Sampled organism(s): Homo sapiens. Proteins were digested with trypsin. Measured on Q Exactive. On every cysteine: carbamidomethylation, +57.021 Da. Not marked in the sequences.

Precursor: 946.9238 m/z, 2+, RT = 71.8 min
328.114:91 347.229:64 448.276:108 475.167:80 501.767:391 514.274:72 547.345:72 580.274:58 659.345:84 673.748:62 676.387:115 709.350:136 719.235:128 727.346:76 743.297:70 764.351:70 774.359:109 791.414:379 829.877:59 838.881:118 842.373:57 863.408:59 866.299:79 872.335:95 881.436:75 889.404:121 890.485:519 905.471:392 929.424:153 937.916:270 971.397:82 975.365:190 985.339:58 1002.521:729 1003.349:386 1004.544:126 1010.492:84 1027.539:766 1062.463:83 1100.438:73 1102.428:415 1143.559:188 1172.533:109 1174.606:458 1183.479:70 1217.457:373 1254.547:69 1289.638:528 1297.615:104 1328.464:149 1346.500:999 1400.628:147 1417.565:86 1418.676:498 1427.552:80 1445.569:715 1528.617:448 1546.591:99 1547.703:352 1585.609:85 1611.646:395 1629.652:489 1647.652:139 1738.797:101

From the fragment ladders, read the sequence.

Given a precursor m/z of 946.9238 and a charge of 2+, the neutral mass equals 1891.833 Da.

y fragments, read from the C-terminus, starting with one water and one proton (19.018):
y? 347.229: +328.211 = a stretch of undetermined residues
y? 448.276: +101.047 = T
y? 547.345: +99.069 = V
y? 676.387: +129.042 = a mass that would fit E
y? 791.414: +115.027 = D
y? 890.485: +99.071 = V
y? 1027.539: +137.054 = H
y? 1174.606: +147.067 = F
y? 1289.638: +115.032 = D
y? 1418.676: +129.038 = E
y? 1547.703: +129.027 = E
Spacing between the final y ion and MH+: 345.14 = a stretch of undetermined residues

In the b series, reading runs from the N-terminus and begins at a proton (1.007):
b? 475.167: +474.160 = a stretch of undetermined residues
b? 719.235: +244.068 = a gap consistent with D + E
b? 866.299: +147.064 = F
b? 1003.349: +137.050 = H
b? 1102.428: +99.079 = V
b? 1217.457: +115.029 = D
b? 1346.500: +129.043 = a mass that would fit E
b? 1445.569: +99.069 = V
b? 1647.652: +202.083 = a gap consistent with A + M, or T + T
How far from the last b ion to MH+ minus water? 227.18 = a gap consistent with K + V

Joining the ladders at b 1647.652 and y 347.229: 101.03 = T

Combined: {345.14}EEDFHVD{129.043}VTT{227.18}. These steps give only the mass of each gap.

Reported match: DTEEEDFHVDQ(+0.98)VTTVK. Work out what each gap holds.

The gap of 345.14 is DTE, calculated 345.117.
The gap of 129.043 is Q(+0.98), calculated 129.043.
The gap of 227.18 is VK, calculated 227.163.
Total: 1891.832 Da calculated, 1891.833 Da from the precursor.

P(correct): 99%
Fragment ions:
347.229  y3
448.276  y4
547.345  y5
676.387  y6
791.414  y7
890.485  y8
1027.539  y9
514.274  y9++
1174.606  y10
1289.638  y11
1418.676  y12
1547.703  y13
774.359  y13++
838.881  y14++
889.404  y15++
475.167  b4
719.235  b6
866.299  b7
1003.349  b8
1102.428  b9
1217.457  b10
1346.500  b11
673.748  b11++
1445.569  b12
1647.652  b14
829.877  y14-H2O++
328.114  b3-H2O
985.339  b8-H2O
1427.552  b12-H2O
1528.617  b13-H2O
1629.652  b14-H2O
975.365  a8
1417.565  a12
937.916  precursor-H2O++